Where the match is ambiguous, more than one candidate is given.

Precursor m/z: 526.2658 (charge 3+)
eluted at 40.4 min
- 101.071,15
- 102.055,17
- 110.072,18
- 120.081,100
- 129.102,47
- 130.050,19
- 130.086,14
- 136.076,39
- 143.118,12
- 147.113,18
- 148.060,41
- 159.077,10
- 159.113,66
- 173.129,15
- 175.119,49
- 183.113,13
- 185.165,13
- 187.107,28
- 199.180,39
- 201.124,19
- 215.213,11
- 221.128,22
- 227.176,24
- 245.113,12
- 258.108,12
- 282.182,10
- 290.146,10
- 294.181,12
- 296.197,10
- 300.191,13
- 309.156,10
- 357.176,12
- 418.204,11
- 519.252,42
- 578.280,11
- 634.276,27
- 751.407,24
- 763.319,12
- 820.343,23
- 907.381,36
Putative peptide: SVLLSAVSGEDTQDR
Assignment confidence: secure
Could also be: none in contention
Intensity explained: 38%; Cleavages seen: 10 of 14; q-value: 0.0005; Protein's organism: Mus musculus; Neutral mass: 1575.776 Da; Cleavage: one end was not made by the enzyme; Residues whose order the peaks leave open: S1-V2, L4-V7
Fragment annotation: [(175.12, "y1"), (290.15, "y2"), (418.20, "y3"), (519.25, "y4"), (634.28, "y5"), (763.32, "y6"), (820.34, "y7"), (907.38, "y8"), (187.11, "b2"), (300.19, "b3"), (282.18, "b3-H2O"), (159.11, "a2"), (101.07, "imm Q"), (102.06, "imm E")]

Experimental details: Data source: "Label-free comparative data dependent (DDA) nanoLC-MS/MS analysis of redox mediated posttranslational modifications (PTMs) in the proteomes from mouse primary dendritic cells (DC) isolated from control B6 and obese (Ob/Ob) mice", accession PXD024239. organism=Mus musculus. The study asks whether obesity and type 2 diabetes-like metabolic conditions increase glycation, glycoxidation and carbonylation of proteins in antigen presenting cells. Dendritic cells were isolated from leptin-deficient Ob/Ob mice and age-matched C57BL/6 controls in biological triplicates, and label-free bottom-up proteomics mapped redox-mediated post-translational modifications. Peptides were produced with trypsin as the protease. Acquisition was done on Q Exactive HF.